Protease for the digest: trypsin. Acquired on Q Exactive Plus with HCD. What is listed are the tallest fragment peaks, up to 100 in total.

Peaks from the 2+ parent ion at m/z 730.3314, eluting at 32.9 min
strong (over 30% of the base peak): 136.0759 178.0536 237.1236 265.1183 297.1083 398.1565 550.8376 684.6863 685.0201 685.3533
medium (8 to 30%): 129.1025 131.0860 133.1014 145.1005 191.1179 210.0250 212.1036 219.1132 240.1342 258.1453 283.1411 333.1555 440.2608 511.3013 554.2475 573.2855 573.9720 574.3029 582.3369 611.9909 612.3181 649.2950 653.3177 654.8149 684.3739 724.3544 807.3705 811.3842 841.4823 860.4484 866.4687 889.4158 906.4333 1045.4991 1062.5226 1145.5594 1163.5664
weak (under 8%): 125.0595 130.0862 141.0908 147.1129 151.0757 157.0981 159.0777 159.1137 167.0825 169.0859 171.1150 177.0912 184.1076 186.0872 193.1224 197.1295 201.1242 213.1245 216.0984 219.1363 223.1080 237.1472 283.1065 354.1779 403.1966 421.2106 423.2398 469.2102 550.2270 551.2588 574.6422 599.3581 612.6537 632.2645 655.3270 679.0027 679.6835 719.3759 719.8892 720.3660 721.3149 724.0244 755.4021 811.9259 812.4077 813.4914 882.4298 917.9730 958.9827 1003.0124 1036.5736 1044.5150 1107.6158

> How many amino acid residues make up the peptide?
Its length is 14 residues.

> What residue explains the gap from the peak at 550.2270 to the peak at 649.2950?
That is a gap of 99.0680, so it matches valine (V) (residue mass 99.0684).

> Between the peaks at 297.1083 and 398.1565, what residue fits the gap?
The peaks are 101.0482 apart, matching threonine (T) with residue mass 101.0477.

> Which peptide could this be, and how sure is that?
YSQGNVSAVGVTYD
How sure: 90%
Competing matches: none in contention

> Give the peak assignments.
136.0759 [immonium Y]; 297.1083 [y2]; 398.1565 [y3]; 554.2475 [y5]; 1062.5226 [b11]; 906.4333 [b9]; 240.1342 [int VSA-18]; 649.2950 [b6]; 258.1453 [int VSA]; 1163.5664 [b12]; 811.3842 [y8]; 653.3177 [y6]; 1145.5594 [b12-18]; 807.3705 [b8]; 724.3544 [y7]; 1045.4991 [b11-17]; 550.2270 [b5]; 632.2645 [b6-17]; 1044.5150 [b11-18]; 223.1080 [a2]; 421.2106 [int GVTY]

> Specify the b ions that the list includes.
b5, b6, b8, b9, b11 and b12.

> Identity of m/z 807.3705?
For m/z 807.3705, the assignment is b8: the first 8 residues (YSQGNVSA), charge 1+.

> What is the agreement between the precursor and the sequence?
The m/z should be 730.3386 in theory, so the error is -9.9 ppm.

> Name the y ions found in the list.
y2, y3, y5, y6, y7 and y8.